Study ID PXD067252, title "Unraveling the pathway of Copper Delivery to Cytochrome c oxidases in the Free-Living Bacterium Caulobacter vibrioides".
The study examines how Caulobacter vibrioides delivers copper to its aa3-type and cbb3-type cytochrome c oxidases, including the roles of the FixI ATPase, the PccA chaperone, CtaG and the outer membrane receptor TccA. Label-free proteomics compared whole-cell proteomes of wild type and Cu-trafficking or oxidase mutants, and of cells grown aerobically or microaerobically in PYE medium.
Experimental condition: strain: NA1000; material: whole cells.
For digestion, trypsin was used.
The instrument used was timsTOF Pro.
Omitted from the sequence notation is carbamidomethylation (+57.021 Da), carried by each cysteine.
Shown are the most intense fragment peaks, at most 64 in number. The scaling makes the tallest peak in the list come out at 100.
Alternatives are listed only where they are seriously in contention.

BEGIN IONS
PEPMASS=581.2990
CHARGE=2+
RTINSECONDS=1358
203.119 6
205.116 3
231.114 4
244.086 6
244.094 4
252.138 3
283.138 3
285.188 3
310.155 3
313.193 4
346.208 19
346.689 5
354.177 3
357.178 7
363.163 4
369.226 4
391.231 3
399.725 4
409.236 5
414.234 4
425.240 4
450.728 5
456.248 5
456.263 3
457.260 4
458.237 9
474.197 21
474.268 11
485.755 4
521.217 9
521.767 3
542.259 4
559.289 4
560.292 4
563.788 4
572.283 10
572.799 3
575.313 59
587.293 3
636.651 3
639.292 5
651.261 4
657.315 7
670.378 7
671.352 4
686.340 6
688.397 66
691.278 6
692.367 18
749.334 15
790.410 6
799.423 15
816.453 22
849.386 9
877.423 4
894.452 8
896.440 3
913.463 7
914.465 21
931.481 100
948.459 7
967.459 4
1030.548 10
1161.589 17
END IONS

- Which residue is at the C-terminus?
  K (lysine).

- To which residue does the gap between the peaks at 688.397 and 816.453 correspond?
  The spacing of 128.056 matches glutamine (Q), whose residue mass is 128.059.

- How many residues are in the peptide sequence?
  11 amino acid residues.

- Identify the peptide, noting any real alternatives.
  - MVDQLTQAGAK	99%

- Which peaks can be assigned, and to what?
  346.208 = y4; 474.268 = y5; 575.313 = y6; 688.397 = y7; 816.453 = y8; 931.481 = y9; 1030.548 = y10; 231.114 = b2; 474.197 = b4; 670.378 = y7-18; 799.423 = y8-17; 399.725 = y8-18(2+); 913.463 = y9-18; 914.465 = y9-17; 203.119 = a2; 1161.589 = precursor; 244.094 = DQ internal; 357.178 = DQL internal; 414.234 = LTQA internal